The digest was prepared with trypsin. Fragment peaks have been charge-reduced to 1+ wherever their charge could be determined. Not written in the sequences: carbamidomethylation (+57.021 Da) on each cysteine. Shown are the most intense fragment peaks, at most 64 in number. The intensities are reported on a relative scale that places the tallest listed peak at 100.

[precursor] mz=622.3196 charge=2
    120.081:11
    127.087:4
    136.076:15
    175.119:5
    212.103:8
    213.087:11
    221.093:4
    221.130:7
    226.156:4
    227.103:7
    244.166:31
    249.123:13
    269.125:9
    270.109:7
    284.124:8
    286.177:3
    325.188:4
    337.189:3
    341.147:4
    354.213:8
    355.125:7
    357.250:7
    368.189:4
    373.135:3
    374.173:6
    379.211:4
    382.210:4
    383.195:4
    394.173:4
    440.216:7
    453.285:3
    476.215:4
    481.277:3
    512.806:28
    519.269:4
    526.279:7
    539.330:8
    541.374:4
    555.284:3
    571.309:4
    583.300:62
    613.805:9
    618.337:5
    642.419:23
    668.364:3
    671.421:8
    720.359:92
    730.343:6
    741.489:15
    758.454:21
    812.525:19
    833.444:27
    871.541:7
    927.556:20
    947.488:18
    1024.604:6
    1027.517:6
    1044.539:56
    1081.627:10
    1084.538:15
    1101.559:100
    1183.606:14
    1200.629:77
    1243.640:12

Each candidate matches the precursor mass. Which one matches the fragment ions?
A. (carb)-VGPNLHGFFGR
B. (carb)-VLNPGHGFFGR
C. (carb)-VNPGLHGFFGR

(A)

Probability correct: 85%
Peak labels:
y10 1101.559
y6 720.359
y5 583.300
y9 1044.539
y7 833.444
y8 947.488
y10-NH3 1084.538
precursor 1243.640
imm(F) 120.081
int. GPN 269.125
precursor-NH3^2+ 613.805
int. PN 212.103
y4 526.279
y9-NH3 1027.517
y1 175.119
int. PNLHG 519.269
b4-NH3 394.173
y3 379.211
int. GPNL 382.210
int. PNL 325.188